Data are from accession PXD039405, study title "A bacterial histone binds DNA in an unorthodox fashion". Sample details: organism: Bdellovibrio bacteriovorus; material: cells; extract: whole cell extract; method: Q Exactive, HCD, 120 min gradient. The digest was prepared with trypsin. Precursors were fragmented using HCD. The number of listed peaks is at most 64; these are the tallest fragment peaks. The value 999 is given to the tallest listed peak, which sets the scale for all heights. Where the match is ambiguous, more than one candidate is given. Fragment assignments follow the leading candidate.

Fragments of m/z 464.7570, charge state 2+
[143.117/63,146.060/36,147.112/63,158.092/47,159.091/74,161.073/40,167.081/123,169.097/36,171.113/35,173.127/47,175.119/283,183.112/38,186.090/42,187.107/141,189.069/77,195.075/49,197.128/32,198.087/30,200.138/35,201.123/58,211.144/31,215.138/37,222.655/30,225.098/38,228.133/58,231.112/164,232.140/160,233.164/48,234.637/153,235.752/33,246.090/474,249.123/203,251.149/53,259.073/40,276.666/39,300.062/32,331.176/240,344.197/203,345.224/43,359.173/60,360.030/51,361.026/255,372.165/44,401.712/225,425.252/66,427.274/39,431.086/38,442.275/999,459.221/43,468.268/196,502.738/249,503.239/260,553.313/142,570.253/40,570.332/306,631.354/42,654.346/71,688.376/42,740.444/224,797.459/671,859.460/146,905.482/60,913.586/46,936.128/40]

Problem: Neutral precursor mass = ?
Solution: 927.499 Da, from (m/z − 1.00728) × 2.

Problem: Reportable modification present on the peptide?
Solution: No, nothing to report.

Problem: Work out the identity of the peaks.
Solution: {"143.117": "internal-GL-CO", "158.092": "y1-NH3", "161.073": "a2", "171.113": "internal-GL", "175.119": "y1", "189.069": "b2", "211.144": "internal-PL", "228.133": "internal-GGL", "232.140": "y2", "246.090": "b3", "331.176": "a4", "345.224": "y3", "359.173": "b4", "425.252": "y4-NH3", "442.275": "y4", "553.313": "y5-NH3", "570.332": "y5", "740.444": "y7", "797.459": "y8"}

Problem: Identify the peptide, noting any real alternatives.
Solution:
1. MGGLQPLGR: 99%